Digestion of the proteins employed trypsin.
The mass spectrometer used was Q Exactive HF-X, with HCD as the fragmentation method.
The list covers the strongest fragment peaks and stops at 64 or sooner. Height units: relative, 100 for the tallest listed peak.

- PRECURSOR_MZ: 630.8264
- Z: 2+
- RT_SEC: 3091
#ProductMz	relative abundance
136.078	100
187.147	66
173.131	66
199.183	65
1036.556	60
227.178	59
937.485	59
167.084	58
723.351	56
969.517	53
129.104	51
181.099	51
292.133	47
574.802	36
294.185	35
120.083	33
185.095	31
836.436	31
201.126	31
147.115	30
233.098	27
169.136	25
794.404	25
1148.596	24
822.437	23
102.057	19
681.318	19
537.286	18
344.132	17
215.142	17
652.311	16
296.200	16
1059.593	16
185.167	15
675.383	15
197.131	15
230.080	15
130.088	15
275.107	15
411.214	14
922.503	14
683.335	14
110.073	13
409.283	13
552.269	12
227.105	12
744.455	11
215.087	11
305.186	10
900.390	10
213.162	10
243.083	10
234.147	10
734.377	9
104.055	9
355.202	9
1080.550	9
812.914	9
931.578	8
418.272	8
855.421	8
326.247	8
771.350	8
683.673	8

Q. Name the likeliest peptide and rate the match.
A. YQFFEQLASK
Confidence: confident

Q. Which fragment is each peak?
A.
147.115 → y1
234.147 → y2
305.186 → y3
418.272 → y4
969.517 → y8
292.133 → b2
129.104 → y1-H2O
130.088 → y1-NH3
1080.550 → y9-NH3
275.107 → b2-NH3
102.057 → Imm-E
120.083 → Imm-F
136.078 → Imm-Y
Probably mixed in: EMTLNDGHTFVEPEKIEEEFK, charge 4, m/z 631.31; its peaks: y2 294.185, y5 681.318, y6 794.404, y7 922.503, y9 1148.596